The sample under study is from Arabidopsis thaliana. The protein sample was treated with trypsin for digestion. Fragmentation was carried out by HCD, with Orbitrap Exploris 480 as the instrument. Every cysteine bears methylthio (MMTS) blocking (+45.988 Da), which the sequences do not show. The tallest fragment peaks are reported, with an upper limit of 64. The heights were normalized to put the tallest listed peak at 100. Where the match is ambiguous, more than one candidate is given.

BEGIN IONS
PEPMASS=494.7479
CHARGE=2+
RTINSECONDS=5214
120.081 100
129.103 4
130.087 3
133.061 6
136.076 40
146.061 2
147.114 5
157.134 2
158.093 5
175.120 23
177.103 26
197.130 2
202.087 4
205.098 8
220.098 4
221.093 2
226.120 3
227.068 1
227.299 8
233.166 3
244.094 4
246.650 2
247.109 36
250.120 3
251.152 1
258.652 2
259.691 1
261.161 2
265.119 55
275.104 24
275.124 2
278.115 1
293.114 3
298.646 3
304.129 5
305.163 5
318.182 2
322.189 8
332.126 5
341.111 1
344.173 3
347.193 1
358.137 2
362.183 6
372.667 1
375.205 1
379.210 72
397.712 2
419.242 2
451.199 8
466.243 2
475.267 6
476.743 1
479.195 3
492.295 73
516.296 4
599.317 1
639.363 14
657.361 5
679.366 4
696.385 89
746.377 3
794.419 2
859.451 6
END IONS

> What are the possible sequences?
1) EYGFLGFR - very high

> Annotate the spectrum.
imm. F at 120.081, imm. Y at 136.076, y1-NH3 at 158.093, y1 at 175.120, internal GF-CO at 177.103, internal GF at 205.098, internal YG at 221.093, internal FL-CO at 233.166, y4²⁺ at 246.650, internal FL at 261.161, a2 at 265.119, b2-H2O at 275.104, b2 at 293.114, y2-NH3 at 305.163, internal GFL at 318.182, y2 at 322.189, b3-H2O at 332.126, y3-NH3 at 362.183, internal GFLG at 375.205, y3 at 379.210, y4-NH3 at 475.267, b4-H2O at 479.195, y4 at 492.295, y5 at 639.363, y6 at 696.385, y7 at 859.451

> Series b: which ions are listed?
b2.

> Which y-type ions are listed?
y1, y2, y3, y4, y5, y6 and y7.